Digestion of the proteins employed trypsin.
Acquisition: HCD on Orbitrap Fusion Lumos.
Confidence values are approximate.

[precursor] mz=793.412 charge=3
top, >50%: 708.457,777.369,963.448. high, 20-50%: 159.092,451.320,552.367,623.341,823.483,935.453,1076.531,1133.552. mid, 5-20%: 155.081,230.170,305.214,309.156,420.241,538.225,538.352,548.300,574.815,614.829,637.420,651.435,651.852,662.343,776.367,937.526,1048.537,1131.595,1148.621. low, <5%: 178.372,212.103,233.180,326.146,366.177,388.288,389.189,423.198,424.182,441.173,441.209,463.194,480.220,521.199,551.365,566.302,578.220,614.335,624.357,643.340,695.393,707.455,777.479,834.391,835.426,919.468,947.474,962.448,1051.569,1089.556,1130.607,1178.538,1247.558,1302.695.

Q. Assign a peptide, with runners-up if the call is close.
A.
1. [TMTpro]-DQNDWIGPPNNN[Deamidated]GVTK[TMTpro] [confident]

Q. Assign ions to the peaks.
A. y1+ +K[TMTpro] = 451.320, y2+ +T = 552.367, y3+ +V = 651.435, y4+ +G = 708.457, y5+ +N[Deamidated] = 823.483, y6+ +N = 937.526, y7+ +N = 1051.569, y8+ +P = 1148.621, y8++ = 574.815, y9++ +P = 623.341, y10+ +G = 1302.695, y10++ = 651.852, b1+ +[TMTpro]-D = 420.241, b2+ +Q = 548.300, b3+ +N = 662.343, b4+ +D = 777.369, b5+ +W = 963.448, b6+ +I = 1076.531, b7+ +G = 1133.552, y8-H2O+ = 1130.607, y8-NH3+ = 1131.595, y8-NH3++ = 566.302, y9-H2O++ = 614.335, y9-NH3++ = 614.829, y10-NH3++ = 643.340, a5+ = 935.453, a6+ = 1048.537, int GP = 155.081, int PN = 212.103, int PPN = 309.156, int PNN = 326.146, int GPPN = 366.177, int PPNN = 423.198, int PNNN[Deamidated] = 441.173, int PPNNN[Deamidated] = 538.225, immonium W = 159.092, tag ion = 305.214

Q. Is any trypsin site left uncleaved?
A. None present.

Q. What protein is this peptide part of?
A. Pancreatic alpha-amylase 2a5 (Amy2a5, P00688), residues 365 to 380 (not unique: other genes encoding it, 3).